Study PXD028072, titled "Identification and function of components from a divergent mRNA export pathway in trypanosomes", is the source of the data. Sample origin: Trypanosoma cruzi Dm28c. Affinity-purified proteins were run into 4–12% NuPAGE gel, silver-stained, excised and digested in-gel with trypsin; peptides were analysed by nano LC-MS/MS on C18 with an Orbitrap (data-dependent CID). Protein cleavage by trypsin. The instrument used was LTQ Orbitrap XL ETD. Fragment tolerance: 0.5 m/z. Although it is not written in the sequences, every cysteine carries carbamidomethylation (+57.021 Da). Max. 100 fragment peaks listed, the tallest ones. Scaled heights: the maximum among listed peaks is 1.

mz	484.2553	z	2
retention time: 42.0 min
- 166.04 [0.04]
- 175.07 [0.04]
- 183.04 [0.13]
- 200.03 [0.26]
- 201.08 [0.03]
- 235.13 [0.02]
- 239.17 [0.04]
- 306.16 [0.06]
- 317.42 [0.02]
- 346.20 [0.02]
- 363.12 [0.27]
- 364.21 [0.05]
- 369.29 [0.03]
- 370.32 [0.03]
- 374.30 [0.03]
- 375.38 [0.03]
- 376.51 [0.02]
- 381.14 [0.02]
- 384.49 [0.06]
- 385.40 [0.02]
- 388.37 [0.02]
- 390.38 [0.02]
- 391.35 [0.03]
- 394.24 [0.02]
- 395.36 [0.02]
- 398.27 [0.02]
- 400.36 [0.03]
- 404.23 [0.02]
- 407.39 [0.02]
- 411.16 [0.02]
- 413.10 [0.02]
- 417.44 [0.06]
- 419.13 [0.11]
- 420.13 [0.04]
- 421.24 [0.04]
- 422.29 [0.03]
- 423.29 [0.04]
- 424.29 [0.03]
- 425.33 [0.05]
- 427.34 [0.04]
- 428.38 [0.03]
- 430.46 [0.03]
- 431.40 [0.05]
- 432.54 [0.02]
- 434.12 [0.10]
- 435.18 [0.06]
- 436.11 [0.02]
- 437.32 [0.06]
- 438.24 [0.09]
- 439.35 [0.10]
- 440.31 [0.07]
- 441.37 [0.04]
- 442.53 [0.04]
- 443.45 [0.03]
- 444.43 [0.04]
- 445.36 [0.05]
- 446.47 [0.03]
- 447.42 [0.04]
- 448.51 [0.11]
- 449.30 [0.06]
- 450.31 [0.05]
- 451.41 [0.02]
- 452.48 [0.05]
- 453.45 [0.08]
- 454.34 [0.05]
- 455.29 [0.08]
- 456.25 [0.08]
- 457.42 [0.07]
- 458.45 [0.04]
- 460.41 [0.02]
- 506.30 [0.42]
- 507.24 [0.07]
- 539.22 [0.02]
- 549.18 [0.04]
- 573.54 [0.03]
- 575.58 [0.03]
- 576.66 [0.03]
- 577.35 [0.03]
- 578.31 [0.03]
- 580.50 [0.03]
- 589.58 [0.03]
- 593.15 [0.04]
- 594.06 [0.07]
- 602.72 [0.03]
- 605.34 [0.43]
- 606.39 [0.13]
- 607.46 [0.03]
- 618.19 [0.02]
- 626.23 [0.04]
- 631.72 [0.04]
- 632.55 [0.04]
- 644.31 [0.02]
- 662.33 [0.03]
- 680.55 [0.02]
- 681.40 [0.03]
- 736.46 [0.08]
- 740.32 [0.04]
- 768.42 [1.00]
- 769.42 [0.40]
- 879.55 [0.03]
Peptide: AQYVSLMR
Certainty: secure, 99%
Competing matches: none found
Mods: none; Chemical formula: C42H70N12O12S; Calculated monoisotopic mass: 966.4957 Da; Explained intensity: 51%; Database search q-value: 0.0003; Taxon: Trypanosoma cruzi; Observed mass: 966.496 Da; Stretches of unproven order: A1-Q2
Peaks accounted for:
175.07  y1
183.04  b2-NH3
200.03  b2
306.16  y2
346.20  b3-NH3
363.12  b3
364.21  b3 13C
419.13  y3
506.30  y4
507.24  y4 13C
549.18  b5
605.34  y5
606.39  y5 13C
644.31  b6-H2O
662.33  b6
768.42  y6
769.42  y6 13C